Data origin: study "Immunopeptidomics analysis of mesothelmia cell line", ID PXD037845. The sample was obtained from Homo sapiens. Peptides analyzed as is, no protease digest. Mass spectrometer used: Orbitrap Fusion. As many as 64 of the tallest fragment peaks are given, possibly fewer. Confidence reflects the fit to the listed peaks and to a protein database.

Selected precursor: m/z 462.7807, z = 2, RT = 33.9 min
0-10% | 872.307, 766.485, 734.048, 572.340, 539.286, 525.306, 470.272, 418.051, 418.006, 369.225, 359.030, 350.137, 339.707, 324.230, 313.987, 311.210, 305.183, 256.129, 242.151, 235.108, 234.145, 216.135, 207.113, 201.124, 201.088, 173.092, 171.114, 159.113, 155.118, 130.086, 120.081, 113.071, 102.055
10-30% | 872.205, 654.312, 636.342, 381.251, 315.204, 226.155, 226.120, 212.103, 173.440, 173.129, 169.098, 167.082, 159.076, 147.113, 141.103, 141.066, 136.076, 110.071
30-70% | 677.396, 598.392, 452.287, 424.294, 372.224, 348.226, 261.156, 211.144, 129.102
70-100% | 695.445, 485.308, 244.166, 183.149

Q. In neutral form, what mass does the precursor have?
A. Evaluating 2 × (m/z − 1.00728) gives 923.547 Da.

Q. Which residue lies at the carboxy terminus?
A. That is lysine (K).

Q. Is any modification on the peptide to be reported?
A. No reportable modification.

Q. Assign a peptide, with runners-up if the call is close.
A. ASAPILGAPK
Est. probability: 0.99
Next best: none

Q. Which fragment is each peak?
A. y1-H2O = 129.10, y1-NH3 = 130.09, b2-H2O = 141.07, internal AP-CO = 141.10, y1 = 147.11, b2 = 159.08, internal AP = 169.10, internal LG = 171.11, internal PI-CO = 183.15, internal PI = 211.14, b3-H2O = 212.10, internal GAP = 226.12, y2-H2O = 226.16, internal LGA = 242.15, y2 = 244.17, internal SAP = 256.13, y3 = 315.20, internal PIL = 324.23, y7++ = 348.23, y4 = 372.22, internal PILG = 381.25, internal PILGA = 452.29, y5 = 485.31, y6 = 598.39, y7 = 695.45, y8 = 766.49